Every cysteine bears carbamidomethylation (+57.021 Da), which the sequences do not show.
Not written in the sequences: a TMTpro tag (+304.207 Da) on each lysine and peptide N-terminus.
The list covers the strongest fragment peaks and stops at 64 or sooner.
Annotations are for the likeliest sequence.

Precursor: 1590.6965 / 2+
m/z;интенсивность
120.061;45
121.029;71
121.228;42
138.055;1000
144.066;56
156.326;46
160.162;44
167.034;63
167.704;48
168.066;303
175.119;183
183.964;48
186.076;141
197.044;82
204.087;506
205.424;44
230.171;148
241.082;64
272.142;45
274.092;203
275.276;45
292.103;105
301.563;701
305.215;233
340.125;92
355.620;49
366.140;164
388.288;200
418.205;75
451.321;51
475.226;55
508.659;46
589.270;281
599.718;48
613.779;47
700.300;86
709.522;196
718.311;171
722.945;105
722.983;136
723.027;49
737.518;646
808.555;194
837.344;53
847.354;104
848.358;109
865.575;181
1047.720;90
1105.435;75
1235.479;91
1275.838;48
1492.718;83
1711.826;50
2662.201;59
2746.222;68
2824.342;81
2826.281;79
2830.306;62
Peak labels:
737.518 b1
589.270 y7
305.215 tag ion
709.522 a1
808.555 b2
175.119 y1
865.575 b3
718.311 y8
848.358 y9 isotope
847.354 y9
700.300 y8-H2O
1105.435 y11
418.205 y4
475.226 y5
Match: KAGPLGGS[Phospho]SY[Phospho]EEEEEEEGGGGGER at M+2 - unlikely; else KAGPLGGSS[Phospho]Y[Phospho]EEEEEEEGGGGGER at M+2 - unlikely; else KAGPLGGS[Phospho]S[Phospho]YEEEEEEEGGGGGER at M+2 - unlikely
Source protein: Nectin-1 (Nectin1, Q9JKF6)
Location: 426-449
Protein's organism: Mus musculus

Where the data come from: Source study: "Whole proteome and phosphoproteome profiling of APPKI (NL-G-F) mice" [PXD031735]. The material is from Mus musculus. Recorded for this sample: material: brain. Digestion of the proteins employed trypsin. Recorded with HCD fragmentation (instrument: Q Exactive HF).